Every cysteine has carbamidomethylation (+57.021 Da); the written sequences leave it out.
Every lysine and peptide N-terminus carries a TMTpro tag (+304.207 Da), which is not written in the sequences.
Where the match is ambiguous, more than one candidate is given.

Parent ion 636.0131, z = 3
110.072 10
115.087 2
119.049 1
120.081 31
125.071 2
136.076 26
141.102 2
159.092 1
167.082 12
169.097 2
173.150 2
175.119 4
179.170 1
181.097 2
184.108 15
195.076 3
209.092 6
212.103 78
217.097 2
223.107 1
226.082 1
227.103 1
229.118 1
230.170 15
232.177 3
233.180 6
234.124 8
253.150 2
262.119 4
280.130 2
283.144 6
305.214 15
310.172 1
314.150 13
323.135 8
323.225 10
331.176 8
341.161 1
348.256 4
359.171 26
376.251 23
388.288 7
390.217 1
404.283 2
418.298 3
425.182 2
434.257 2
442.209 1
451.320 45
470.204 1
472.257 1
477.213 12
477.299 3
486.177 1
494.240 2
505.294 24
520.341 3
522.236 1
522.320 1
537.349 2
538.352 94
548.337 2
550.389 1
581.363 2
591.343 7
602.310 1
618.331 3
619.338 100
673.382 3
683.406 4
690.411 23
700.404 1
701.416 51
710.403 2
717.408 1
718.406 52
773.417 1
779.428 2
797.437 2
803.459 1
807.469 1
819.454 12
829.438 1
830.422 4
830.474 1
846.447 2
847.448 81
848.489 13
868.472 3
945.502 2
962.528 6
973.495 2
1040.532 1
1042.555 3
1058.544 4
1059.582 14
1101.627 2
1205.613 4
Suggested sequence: AENVEPNFYSK
Estimated confidence: 99%
Mass error: +2.4 ppm
Order not shown by the fragments: none
Assignments: 619.338 b3+ | 538.352 y2+ | 847.448 b5+ | 212.103 int. PN | 718.406 b4+ | 701.416 y3+ | 451.320 y1+ | 120.081 F immonium | 359.171 int. PNF | 136.076 Y immonium | 505.294 b2+ | 376.251 b1+ | 690.411 a4+ | 305.214 intact tag | 184.108 int. PN-CO | 1059.582 y6+ | 848.489 y4+ | 819.454 a5+ | 234.124 int. NF-CO | 591.343 a3+ | 962.528 y5+ | 209.092 int. EP-H2O | 348.256 a1+ | 1058.544 b7+ | 830.422 b5-NH3+ | 262.119 int. NF | 1205.613 b8+ | 683.406 y3-H2O+ | 1042.555 y6-NH3+ | 477.299 a2+ | 520.341 y2-H2O+ | 945.502 y5-NH3+ | 425.182 int. NFY | 830.474 y4-H2O+ | 602.310 b3-NH3+ | 522.236 int. PNFY | 829.438 b5-H2O+ | 1040.532 b7-H2O+ | 229.118 int. VE | 227.103 int. EP

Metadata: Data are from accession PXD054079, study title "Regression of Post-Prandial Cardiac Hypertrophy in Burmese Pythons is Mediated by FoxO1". Sample organism: Python bivittatus. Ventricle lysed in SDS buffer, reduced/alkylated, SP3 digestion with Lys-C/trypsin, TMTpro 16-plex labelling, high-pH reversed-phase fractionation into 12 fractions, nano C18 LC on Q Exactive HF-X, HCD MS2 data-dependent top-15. Sample details: material: heart ventricle tissue; mixed: pooled feeding timepoints (TMT multiplex). Protease: trypsin. Run on Q Exactive HF-X. Charge deconvolution was applied to those fragments whose charge was readable.